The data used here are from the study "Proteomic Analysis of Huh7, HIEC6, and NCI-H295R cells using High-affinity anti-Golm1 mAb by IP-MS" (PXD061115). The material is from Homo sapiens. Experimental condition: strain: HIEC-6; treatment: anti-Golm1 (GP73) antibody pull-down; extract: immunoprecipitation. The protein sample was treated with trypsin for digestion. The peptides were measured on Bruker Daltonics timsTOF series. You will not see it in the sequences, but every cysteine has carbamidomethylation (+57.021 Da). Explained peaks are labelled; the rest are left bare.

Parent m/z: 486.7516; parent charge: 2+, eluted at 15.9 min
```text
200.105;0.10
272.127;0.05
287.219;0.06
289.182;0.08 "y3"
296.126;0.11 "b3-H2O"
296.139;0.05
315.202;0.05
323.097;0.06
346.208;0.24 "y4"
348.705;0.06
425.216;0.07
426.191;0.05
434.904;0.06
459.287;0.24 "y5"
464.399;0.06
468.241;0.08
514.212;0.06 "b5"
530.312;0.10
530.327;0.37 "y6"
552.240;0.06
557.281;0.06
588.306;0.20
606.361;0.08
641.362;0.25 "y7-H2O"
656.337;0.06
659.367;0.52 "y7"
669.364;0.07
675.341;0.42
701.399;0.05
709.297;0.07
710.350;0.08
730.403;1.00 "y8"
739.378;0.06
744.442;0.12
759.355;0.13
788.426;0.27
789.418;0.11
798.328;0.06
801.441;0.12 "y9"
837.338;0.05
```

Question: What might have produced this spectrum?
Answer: [+42.0106]-EAAEALGAAK (0.90)

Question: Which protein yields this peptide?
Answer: Alkaline phosphatase, placental type (ALPP, P05187), residues 37 to 46.

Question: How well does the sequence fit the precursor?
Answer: Calculation gives m/z 486.7535, hence an error of -3.8 ppm.

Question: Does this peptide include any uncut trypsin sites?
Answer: None were missed.

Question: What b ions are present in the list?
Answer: b5.